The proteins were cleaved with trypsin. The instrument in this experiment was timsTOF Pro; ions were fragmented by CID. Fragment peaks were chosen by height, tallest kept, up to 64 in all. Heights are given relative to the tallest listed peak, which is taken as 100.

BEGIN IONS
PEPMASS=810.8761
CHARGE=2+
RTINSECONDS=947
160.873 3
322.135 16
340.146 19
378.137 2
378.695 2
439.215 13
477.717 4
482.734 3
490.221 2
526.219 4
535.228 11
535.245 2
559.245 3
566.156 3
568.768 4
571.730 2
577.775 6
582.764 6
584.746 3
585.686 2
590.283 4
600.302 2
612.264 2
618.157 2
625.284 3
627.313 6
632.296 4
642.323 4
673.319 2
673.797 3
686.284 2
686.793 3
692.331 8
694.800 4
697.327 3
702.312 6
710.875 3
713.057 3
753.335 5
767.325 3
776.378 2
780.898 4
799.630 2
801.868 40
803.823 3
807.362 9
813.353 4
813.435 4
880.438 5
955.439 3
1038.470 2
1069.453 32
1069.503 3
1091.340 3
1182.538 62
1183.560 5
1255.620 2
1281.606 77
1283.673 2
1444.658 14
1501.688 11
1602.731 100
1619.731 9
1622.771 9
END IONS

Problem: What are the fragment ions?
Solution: y3 +YGT = 340.146, y4 +V = 439.215, b6 = 692.331, b7 +D = 807.362, b8 2+ +F = 477.717, b9 +D = 1069.453, b9 2+ = 535.228, b10 +I = 1182.538, b11 +V = 1281.606, b12 +Y = 1444.658, b13 +G = 1501.688, y3-H2O = 322.135, b9-H2O 2+ = 526.219, b10-H2O 2+ = 582.764, b11-H2O 2+ = 632.296, prec-H2O 2+ = 801.868

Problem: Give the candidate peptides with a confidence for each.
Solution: {"GREYSVDFDIVYGT": "99%"}

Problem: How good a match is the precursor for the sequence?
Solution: The mass error is -5.6 ppm, as the calculated m/z is 810.8807.

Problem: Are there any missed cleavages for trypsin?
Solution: The missed-cleavage count is 1, with no cut after R2.

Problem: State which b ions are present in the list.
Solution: b6, b7, b8, b9, b10, b11, b12 and b13.

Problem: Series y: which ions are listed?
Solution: y3 and y4.